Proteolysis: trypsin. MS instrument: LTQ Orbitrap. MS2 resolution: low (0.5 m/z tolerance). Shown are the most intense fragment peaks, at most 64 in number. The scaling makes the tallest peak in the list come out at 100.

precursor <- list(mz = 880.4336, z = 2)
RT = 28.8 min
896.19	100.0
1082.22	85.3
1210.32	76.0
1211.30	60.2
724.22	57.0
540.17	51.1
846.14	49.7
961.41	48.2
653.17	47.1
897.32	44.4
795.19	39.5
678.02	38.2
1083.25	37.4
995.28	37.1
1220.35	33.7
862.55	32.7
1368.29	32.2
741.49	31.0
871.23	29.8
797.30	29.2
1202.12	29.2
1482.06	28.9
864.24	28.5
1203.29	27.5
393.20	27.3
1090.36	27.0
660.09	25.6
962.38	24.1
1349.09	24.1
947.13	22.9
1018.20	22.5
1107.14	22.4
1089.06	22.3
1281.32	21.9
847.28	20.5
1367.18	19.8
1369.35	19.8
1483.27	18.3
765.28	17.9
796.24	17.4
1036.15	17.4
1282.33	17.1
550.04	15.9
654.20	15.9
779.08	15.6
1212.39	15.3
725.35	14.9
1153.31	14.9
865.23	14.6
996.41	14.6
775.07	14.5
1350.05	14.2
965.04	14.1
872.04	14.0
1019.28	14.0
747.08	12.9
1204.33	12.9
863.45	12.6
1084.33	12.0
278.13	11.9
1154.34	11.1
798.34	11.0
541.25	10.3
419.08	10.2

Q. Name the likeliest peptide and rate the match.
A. YDLSAGASVTAALFDMK
Assignment confidence: high, 99%

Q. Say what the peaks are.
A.
ion	m/z
y2	278.13
y3	393.20
y4	540.17
y5	653.17
y6	724.22
y7	795.19
y8	896.19
y9	995.28
y10	1082.22
y11	1153.31
y12	1210.32
y13	1281.32
y14	1368.29
y15++	741.49
b5	550.04
b7	678.02
b8	765.28
b9	864.24
b11	1036.15
b12	1107.14
b13	1220.35
b7-H2O	660.09
b8-H2O	747.08
b9-H2O	846.14
b10-H2O	947.13
b11-H2O	1018.20
precursor-H2O++	871.23
y4 13C	541.25
y5 13C	654.20
y6 13C	725.35
y7 13C	796.24
b9-H2O 13C	847.28
b9 13C	865.23
y8 13C	897.32
y9 13C	996.41
b11-H2O 13C	1019.28
y10 13C	1083.25
y11 13C	1154.34
y12 13C	1211.30
y13 13C	1282.33
y14 13C	1369.35

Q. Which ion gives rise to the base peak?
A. The signal at m/z 896.19 corresponds to y8, namely the last 8 residues (TAALFDMK), charge 1+.